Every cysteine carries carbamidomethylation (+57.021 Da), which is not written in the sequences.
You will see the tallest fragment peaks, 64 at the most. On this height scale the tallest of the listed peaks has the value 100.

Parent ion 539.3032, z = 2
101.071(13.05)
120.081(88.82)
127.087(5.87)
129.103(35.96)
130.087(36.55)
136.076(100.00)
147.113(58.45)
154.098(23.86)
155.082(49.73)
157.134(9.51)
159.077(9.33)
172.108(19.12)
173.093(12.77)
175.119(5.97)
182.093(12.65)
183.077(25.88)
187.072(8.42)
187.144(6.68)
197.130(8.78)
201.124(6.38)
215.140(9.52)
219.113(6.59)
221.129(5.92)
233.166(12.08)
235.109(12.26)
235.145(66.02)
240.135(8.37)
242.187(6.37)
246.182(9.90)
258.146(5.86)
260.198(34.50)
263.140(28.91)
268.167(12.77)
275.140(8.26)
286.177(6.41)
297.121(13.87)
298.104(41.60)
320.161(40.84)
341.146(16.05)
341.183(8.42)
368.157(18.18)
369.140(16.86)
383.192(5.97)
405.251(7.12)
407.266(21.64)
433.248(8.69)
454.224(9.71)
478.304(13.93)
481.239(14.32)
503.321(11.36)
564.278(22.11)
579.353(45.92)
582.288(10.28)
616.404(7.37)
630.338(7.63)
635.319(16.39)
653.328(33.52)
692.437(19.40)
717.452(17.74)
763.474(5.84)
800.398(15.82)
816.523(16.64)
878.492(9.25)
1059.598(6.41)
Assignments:
m/z 147.113: y1
m/z 260.198: y2
m/z 407.266: y3
m/z 478.304: y4
m/z 579.353: y5
m/z 692.437: y6
m/z 763.474: y7
m/z 129.103: y1-H2O
m/z 130.087: y1-NH3
m/z 242.187: y2-H2O
m/z 182.093: b2-H2O
m/z 183.077: b2-NH3
m/z 297.121: b3-H2O
m/z 298.104: b3-NH3
m/z 368.157: b4-H2O
m/z 369.140: b4-NH3
m/z 481.239: b5-H2O
m/z 582.288: b6-H2O
m/z 653.328: b7-H2O
m/z 800.398: b8-H2O
m/z 101.071: a1
m/z 172.108: a2
m/z 155.082: internal TA-H2O
m/z 159.077: internal AD-CO
m/z 173.093: internal TA
m/z 187.072: internal AD
m/z 187.144: internal IT-CO
m/z 197.130: internal IT-H2O
m/z 215.140: internal IT
m/z 219.113: internal AF
m/z 268.167: internal AIT-H2O
m/z 286.177: internal AIT
m/z 320.161: internal TAF
m/z 433.248: internal ITAF
m/z 120.081: imm(F)
Peptide: QADAITAFIK
Match probability: 99%
Mods: none; Error: +4.9 ppm; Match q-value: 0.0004; Protein: Endonuclease/exonuclease/phosphatase domain-containing protein (HMPREF9195_00879, A0AA87NV39); Position in protein: 816-825; Measured neutral mass: 1076.592 Da
Likely interfering peptide: VYVTLGSIVK (2+, m/z 539.83): y2 246.182, b2 263.140, y5 503.321, y6 616.404, y7 717.452, y8 816.523

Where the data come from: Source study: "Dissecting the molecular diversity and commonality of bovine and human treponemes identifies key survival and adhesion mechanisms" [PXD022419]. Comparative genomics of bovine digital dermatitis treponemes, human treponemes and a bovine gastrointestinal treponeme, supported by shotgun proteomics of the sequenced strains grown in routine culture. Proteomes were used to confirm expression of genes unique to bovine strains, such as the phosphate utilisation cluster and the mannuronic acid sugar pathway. Recorded for this sample: organism: Treponema sp. T19; material: cell pellet. The peptides result from digestion with trypsin. Run on Q Exactive.